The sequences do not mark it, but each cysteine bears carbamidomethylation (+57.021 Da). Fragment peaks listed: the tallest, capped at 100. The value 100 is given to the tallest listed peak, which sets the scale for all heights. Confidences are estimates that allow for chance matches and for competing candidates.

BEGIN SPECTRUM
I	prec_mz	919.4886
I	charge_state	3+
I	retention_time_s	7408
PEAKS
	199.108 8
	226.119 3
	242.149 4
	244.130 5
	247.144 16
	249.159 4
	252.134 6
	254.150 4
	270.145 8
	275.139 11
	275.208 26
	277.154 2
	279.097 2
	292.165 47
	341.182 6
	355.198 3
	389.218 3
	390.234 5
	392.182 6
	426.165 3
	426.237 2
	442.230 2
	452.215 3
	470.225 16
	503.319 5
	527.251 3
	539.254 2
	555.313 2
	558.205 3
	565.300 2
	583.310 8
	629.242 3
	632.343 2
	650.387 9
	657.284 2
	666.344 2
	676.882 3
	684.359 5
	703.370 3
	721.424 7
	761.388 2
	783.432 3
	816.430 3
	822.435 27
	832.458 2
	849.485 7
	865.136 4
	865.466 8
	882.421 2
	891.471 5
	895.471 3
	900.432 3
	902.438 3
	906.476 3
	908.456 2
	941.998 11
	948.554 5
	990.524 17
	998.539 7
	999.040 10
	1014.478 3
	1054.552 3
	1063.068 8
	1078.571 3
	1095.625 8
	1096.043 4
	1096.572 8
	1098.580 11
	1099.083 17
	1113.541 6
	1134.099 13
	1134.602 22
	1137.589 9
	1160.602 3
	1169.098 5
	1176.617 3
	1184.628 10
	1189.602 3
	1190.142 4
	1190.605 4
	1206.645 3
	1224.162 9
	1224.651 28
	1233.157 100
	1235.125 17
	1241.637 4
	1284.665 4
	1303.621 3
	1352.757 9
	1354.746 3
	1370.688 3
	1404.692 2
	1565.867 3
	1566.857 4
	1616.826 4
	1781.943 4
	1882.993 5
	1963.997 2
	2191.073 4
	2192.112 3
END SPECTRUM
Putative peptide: YKPTAAEITSENVKEFVQAFLDKK - high, 99%
Formula: C126H198N30O39
Calculated monoisotopic mass: 2755.4432 Da
Error: +0.3 ppm
Explained intensity: 72%
From protein: Protein disulfide-isomerase (NEMVEDRAFT_v1g118540, A7SHH5)
Protein positions: 324-347
Taxon: Nematostella vectensis
Precursor neutral mass: 2755.444 Da
Labelled peaks: {"199.11": "int(PT)", "244.13": "int(DK)", "247.14": "int(FV)", "252.13": "int(PTA-H2O)", "270.15": "int(PTA)", "275.14": "b2-NH3", "275.21": "y2", "292.17": "b2", "341.18": "int(PTAA)", "389.22": "b3", "390.23": "y3", "470.23": "int(PTAAE)", "503.32": "y4", "583.31": "int(PTAAEI)", "632.34": "b6", "650.39": "y5", "676.88": "y11++", "721.42": "y6", "761.39": "b7", "783.43": "y13++", "822.44": "y22+++", "832.46": "y7-NH3", "849.49": "y7", "865.14": "y23+++", "865.47": "y23+++ iso1", "891.47": "y15++", "942.00": "y16++", "948.55": "y8", "998.54": "y17++", "999.04": "y17++ iso1", "1054.55": "y18-NH3++", "1063.07": "y18++", "1095.63": "y9", "1098.58": "y19++", "1099.08": "y19++ iso1", "1134.10": "y20++", "1134.60": "y20++ iso1", "1184.63": "y21++", "1206.65": "y10-H2O", "1224.65": "y10", "1233.16": "y22++", "1241.64": "b22++", "1352.76": "y11", "1404.69": "b13", "1565.87": "y13", "1566.86": "y13 iso1", "1781.94": "y15", "1882.99": "y16"}

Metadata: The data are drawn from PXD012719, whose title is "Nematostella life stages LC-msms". The sample under study is from Nematostella vectensis. Proteins were digested with trypsin. How were the spectra acquired? On Q Exactive, using HCD.